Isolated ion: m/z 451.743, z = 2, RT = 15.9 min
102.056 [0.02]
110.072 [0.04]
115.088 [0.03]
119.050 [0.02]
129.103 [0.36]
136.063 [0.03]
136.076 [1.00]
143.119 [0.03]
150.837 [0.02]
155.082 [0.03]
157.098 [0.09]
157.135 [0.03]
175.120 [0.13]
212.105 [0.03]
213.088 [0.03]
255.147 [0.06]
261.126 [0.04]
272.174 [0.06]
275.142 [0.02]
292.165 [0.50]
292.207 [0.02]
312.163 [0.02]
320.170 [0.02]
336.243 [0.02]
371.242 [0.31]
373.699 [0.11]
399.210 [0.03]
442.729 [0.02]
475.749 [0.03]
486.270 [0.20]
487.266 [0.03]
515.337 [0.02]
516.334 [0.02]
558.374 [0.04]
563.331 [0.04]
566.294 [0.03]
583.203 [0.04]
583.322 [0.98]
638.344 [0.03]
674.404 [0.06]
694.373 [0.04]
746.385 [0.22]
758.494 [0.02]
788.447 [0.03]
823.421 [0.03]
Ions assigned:
- 175.12: y1 +R
- 272.17: y2 +P
- 371.24: y3 +V
- 486.27: y4 +D
- 583.32: y5 +P
- 292.17: y5^2+
- 746.39: y6 +Y
- 373.70: y6^2+
- 157.10: b2 +GV
- 255.15: y2-NH3
- 566.29: y5-NH3
- 399.21: b4-H2O
- 129.10: a2
- 213.09: int. PD
- 261.13: int. YP
- 136.08: immonium Y
Putative peptide: GVYPDVPR
Certainty: 0.99
Molecular formula: C41H63N11O12
Explained intensity: 83%
Backbone bonds with an ion: 6 of 7
Protein match: Aspartokinase (DEACI_0976, A0A8S0X0D5)
Organism: Acididesulfobacillus acetoxydans
Precursor neutral mass: 901.471 Da

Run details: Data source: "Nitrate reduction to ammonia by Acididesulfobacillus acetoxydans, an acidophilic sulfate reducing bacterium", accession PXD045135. The sample material stems from Acididesulfobacillus acetoxydans. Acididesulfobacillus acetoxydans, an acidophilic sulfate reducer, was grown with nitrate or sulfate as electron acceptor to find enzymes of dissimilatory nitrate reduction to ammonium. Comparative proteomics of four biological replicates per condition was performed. Sample details: strain: DSM 29876; material: cells; medium: anoxic basal medium with glycerol and yeast extract; time: mid-exponential phase; treatment: sulfate as electron acceptor (20 mM sulfate). Proteolytic enzyme: trypsin. The measurements used Orbitrap Exploris 480 as the mass spectrometer and HCD for fragmentation.